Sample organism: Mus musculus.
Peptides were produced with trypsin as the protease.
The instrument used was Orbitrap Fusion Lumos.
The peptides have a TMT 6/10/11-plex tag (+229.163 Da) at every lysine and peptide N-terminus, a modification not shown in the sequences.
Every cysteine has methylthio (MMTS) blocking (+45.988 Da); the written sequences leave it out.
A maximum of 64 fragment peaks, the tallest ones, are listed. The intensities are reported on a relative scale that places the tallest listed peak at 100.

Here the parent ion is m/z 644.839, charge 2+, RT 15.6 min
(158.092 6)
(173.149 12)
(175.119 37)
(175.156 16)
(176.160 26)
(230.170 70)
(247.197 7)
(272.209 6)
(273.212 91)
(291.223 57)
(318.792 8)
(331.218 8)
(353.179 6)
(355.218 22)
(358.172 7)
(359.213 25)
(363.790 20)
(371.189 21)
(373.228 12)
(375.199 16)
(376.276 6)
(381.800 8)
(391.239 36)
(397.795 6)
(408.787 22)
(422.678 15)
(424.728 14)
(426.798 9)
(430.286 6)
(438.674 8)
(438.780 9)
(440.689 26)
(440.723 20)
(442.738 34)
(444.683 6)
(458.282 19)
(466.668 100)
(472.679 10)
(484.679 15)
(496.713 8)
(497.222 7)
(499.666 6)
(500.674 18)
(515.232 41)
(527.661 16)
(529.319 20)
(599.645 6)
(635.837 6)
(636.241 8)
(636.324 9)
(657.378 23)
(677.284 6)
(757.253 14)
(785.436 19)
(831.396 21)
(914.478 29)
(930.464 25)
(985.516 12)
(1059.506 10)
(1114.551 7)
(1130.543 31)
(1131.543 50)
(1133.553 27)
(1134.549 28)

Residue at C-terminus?
R, arginine.

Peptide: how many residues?
Length: 9 residues.

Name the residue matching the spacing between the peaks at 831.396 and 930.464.
Observed 99.068, residue mass 99.068, matched to valine (V).

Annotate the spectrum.
175.119: y1 +R
375.199: y3 +AE
831.396: y7
930.464: y8 +V
359.213: b1 +Q(deam)
458.282: b2 +V
529.319: b3 +A
657.378: b4 +Q
785.436: b5 +Q
914.478: b6 +E
985.516: b7 +A
1114.551: b8 +E
158.092: y1-NH3
358.172: y3-NH3
331.218: a1
430.286: a2
635.837: p-H2O 2+
636.324: p-NH3 2+
230.170: intact tag

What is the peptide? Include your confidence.
Q(deam)VAQQEAER (secure)

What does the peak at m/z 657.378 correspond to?
Identity of m/z 657.378: b4 - the first 4 residues (QVAQ), charge 1+.

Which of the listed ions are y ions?
y1, y3, y7 and y8.

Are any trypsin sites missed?
Missed cleavages: none.

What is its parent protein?
Prohibitin 1 (Phb1, P67778), residues 187 to 195.